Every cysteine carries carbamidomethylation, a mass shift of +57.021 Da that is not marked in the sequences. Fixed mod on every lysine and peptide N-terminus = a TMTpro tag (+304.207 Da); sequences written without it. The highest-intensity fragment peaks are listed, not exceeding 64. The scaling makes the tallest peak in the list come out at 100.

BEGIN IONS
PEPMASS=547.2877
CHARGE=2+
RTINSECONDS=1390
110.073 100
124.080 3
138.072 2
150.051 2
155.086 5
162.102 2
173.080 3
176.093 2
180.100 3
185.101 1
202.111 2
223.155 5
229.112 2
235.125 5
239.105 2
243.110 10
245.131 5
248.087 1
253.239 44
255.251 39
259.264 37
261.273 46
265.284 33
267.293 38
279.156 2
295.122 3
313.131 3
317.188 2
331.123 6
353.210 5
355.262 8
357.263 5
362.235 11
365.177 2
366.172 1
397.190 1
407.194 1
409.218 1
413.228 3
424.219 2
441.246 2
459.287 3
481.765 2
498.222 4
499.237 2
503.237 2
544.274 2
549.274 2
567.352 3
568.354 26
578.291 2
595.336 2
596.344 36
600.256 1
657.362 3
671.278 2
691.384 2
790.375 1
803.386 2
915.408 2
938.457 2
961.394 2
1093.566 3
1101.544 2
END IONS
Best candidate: none found

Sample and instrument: The sample analysed here came from Cricetulus griseus. Recorded for this sample: run type: fraction series; strain: CHO-K1 GS; material: cells; extract: tryptic peptides, high pH reversed-phase fraction; fraction: fraction 1. The enzyme used for digestion was trypsin. The spectra were recorded on timsTOF Pro.